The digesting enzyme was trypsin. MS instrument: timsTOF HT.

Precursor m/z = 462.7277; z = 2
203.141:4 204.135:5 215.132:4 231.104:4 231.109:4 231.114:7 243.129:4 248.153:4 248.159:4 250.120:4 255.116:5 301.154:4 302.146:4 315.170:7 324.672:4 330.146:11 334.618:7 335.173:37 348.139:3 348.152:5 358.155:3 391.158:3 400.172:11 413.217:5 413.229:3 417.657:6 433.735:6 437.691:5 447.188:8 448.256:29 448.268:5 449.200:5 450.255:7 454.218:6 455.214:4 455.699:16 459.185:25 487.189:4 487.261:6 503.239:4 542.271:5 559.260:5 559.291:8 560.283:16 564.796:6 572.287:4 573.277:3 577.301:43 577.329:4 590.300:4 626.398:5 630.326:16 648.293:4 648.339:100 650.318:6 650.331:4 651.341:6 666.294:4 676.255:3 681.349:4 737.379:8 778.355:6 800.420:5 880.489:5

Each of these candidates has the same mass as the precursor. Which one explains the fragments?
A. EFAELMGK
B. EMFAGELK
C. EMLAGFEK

It's A: EFAELMGK. The number of matched b and y ions is 8 for A, 1 for B and 1 for C.

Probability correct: 99%
Ion assignments: y2 at 204.14, y3 at 335.17, y4 at 448.26, y5 at 577.30, y6 at 648.34, y6²⁺ at 324.67, b3 at 348.15, b7 at 778.36, y5-H2O at 559.29, y5-NH3 at 560.28, y6-H2O at 630.33, b3-H2O at 330.15, b4-H2O at 459.19, p-NH3²⁺ at 454.22